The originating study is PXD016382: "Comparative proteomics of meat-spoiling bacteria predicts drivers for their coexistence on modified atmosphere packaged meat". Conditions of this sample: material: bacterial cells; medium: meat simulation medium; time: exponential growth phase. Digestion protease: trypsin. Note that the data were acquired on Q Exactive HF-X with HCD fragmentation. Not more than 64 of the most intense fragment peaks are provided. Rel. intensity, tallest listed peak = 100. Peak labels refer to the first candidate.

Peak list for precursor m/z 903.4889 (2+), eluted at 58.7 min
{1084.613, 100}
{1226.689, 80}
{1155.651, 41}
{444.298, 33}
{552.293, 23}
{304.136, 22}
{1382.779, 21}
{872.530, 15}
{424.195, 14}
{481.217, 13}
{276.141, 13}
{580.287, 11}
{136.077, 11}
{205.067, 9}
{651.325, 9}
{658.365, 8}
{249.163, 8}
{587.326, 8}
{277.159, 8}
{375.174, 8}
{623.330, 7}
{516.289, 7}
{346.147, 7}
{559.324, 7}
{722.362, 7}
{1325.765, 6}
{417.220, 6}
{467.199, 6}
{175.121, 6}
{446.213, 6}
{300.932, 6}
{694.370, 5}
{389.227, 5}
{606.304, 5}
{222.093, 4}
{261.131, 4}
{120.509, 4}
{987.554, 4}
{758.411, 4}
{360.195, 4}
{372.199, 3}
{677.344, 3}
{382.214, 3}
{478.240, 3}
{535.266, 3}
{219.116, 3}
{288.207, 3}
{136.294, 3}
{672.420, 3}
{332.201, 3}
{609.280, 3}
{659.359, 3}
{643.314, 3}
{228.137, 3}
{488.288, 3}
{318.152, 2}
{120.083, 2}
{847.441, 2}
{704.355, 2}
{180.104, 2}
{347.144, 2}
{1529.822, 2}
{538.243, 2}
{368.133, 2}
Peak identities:
m/z 175.121: y1+ +R
m/z 288.207: y2+ +I
m/z 444.298: y4+ +GV
m/z 559.324: y5+ +D
m/z 872.530: y8+ +SLI
m/z 987.554: y9+ +D
m/z 1084.613: y10+ +P
m/z 1155.651: y11+ +A
m/z 1226.689: y12+ +A
m/z 1325.765: y13+ +V
m/z 1382.779: y14+ +G
m/z 1529.822: y15+ +M(ox)
m/z 277.159: b2+ +YL
m/z 424.195: b3+ +M(ox)
m/z 481.217: b4+ +G
m/z 580.287: b5+ +V
m/z 651.325: b6+ +A
m/z 722.362: b7+ +A
m/z 360.195: b3-CH4SO+
m/z 417.220: b4-CH4SO+
m/z 516.289: b5-CH4SO+
m/z 587.326: b6-CH4SO+
m/z 658.365: b7-CH4SO+
m/z 704.355: b7-H2O+
m/z 249.163: a2+
m/z 552.293: a5+
m/z 623.330: a6+
m/z 694.370: a7+
m/z 205.067: internal M(ox)G
m/z 228.137: internal GVA
m/z 261.131: internal LM(ox)
m/z 304.136: internal M(ox)GV
m/z 318.152: internal LM(ox)G
m/z 375.174: internal M(ox)GVA
m/z 136.077: imm Y
Rank 1: YLM(ox)GVAAPDSLIDGVIR - confident
Molecular formula: C80H132N20O25S; Calculated monoisotopic mass: 1804.9393 Da; Explained intensity: 82%; Bond coverage: 12 of 16; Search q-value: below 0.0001; Observed mass: 1804.963 Da